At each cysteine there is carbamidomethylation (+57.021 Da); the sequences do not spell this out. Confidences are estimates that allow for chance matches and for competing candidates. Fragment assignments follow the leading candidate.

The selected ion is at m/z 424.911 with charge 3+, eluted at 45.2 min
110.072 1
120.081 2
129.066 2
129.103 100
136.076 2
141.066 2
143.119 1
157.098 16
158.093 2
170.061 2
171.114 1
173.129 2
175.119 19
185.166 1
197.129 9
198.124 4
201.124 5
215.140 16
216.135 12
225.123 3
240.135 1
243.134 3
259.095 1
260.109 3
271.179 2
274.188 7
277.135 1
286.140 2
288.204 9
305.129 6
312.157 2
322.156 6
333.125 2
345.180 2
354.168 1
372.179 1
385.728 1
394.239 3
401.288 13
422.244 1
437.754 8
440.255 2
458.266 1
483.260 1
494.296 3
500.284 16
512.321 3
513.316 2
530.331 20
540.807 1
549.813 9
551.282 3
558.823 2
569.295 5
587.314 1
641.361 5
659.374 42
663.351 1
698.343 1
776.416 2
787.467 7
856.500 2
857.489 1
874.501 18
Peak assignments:
* 175.119 = y1
* 288.204 = y2
* 401.288 = y3
* 530.331 = y4
* 659.374 = y5
* 787.467 = y6
* 394.239 = y6++
* 874.501 = y7
* 437.754 = y7++
* 494.296 = y8++
* 558.823 = y9++
* 157.098 = b2
* 286.140 = b3
* 549.813 = b10++
* 158.093 = y1-NH3
* 271.179 = y2-NH3
* 512.321 = y4-H2O
* 641.361 = y5-H2O
* 385.728 = y6-NH3++
* 540.807 = b10-H2O++
* 129.103 = a2
* 173.129 = internal LS-CO
* 198.124 = internal SK-H2O
* 201.124 = internal LS
* 215.140 = internal EL-CO
* 216.135 = internal SK
* 225.123 = internal EL-H2O
* 243.134 = internal EL
* 259.095 = internal EE
* 345.180 = internal SKE
* 354.168 = internal EEL-H2O
* 372.179 = internal EEL
Best match: GVELSKEELIR - firm
Modified residues: none
Molecular formula: C55H97N15O19
Theoretical neutral mass: 1271.7085 Da
Share of listed intensity explained: 78%
Cleavages seen: 9 of 10
Species: Homo sapiens

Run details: Sample species: Homo sapiens. Note that fragmentation was by HCD.